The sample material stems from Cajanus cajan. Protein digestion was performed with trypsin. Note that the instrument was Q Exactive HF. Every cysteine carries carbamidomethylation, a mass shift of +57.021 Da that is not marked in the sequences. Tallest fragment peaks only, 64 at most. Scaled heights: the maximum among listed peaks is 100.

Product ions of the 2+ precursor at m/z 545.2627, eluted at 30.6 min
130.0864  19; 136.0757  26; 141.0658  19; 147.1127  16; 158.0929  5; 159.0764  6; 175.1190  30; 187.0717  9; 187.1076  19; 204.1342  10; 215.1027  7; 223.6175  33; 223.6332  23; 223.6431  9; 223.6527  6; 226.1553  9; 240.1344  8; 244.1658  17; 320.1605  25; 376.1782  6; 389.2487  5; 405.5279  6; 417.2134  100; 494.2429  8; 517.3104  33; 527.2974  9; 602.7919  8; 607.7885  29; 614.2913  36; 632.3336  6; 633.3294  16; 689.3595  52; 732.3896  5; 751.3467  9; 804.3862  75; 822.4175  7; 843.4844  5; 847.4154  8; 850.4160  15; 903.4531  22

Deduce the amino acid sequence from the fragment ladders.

In neutral form, the 2+ precursor at m/z 545.2627 has a mass of 1088.511 Da.

We read the y series from the C-terminus, starting from water plus a proton (19.018):
y1 175.1190: +156.1012 = R
y3 389.2487: +214.1297 = possibly L/I + T (order not shown)
y4 517.3104: +128.0617 = Q
y5 632.3336: +115.0232 = D
y6 689.3595: +57.0259 = G
y7 804.3862: +115.0267 = D
y8 903.4531: +99.0669 = V
Between the last y ion and the whole peptide (MH+): 186.07 = possibly W, or A + D, or E + G (order not shown)

Sequence with mass gaps: <186.07>VDGDQ<214.1297>R.

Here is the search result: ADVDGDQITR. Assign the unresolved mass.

186.07 = AD (calculated 186.064)
214.1297 = IT (calculated 214.132)
The peptide's calculated mass is 1088.510 Da.

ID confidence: firm
Fragment assignments: y1 175.1190, y3 389.2487, y4 517.3104, y5 632.3336, y6 689.3595, y7 804.3862, y8 903.4531, b2 187.0717, y1-NH3 158.0929, a2 159.0764